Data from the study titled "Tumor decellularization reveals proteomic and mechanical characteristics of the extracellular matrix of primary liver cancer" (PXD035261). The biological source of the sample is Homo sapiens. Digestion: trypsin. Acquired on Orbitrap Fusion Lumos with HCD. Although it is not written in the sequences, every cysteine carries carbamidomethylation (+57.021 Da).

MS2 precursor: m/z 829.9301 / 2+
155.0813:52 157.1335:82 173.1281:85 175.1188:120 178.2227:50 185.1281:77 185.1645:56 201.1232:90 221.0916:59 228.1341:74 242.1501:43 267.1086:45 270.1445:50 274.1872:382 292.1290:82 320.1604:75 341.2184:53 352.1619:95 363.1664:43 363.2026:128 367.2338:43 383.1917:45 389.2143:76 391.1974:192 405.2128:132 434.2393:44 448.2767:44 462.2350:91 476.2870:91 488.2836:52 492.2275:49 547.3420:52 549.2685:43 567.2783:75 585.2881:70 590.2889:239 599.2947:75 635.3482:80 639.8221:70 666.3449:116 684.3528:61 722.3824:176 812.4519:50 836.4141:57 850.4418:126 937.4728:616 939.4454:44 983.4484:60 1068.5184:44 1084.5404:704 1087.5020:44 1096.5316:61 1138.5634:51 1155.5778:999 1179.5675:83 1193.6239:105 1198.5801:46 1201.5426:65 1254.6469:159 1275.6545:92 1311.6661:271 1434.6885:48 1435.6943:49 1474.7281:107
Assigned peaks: y10 = 1155.5778, y9 = 1084.5404, b9 = 937.4728, y2 = 274.1872, y12 = 1311.6661, internal AYGV = 391.1974, b7 = 722.3824, y11 = 1254.6469, b4 = 405.2128, y7 = 850.4418, y1 = 175.1188, y13 = 1474.7281, internal QSFV = 462.2350, internal AYG = 292.1290, a2 = 157.1335, y5 = 635.3482, b2 = 185.1281, y3 = 389.2143, internal YGV = 320.1604, internal GVA = 228.1341, internal YG = 221.0916, y4 = 488.2836, internal FSQ = 363.1664
Likeliest peptide: IAYGVAFSQSFVDVR, confident, 99%
Formula: C77H115N19O22
Monoisotopic mass: 1657.8464 Da
Error: -0.5 ppm
Explained intensity: 63%
Source protein: Protein Wnt-4 (WNT4, P56705)
Protein positions: 159-173
Cleavage: one end was not made by the enzyme
Residues the ladder does not order: I1-A2